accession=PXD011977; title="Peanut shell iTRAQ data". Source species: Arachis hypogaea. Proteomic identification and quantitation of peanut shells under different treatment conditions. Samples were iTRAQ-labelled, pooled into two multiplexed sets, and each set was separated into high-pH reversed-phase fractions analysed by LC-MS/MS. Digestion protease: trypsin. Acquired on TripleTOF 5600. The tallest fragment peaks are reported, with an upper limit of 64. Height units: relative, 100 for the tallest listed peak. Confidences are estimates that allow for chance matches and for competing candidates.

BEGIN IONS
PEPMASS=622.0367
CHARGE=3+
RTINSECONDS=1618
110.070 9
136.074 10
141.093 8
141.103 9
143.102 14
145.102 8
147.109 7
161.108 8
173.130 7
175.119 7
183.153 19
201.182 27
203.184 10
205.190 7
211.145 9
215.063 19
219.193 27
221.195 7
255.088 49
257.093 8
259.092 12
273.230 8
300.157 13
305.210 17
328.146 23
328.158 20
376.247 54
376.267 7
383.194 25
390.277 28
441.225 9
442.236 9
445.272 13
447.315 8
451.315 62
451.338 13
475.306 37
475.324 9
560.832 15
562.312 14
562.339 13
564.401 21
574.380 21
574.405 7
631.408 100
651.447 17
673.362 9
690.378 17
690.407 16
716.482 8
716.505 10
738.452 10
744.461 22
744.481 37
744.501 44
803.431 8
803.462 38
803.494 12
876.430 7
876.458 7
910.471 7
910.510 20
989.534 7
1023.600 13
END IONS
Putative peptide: [iTRAQ8plex]-AVVGLPLGDSSLK[iTRAQ8plex]
Certainty: secure
Calculated monoisotopic mass: 1863.1291 Da
Precursor error: -21.9 ppm
Bond coverage: 11 of 12
Stretches of unproven order: G8-D9
Peaks accounted for: intact tag (305.210); b1 (376.247); int. PLGD (383.194); a2 (447.315); y1 (451.315); b2 (475.324); y8++ (560.832); y2 (564.401); b3 (574.380); b4 (631.408); y3 (651.447); y4 (738.452); b5 (744.501); y6 (910.510); y7 (1023.600)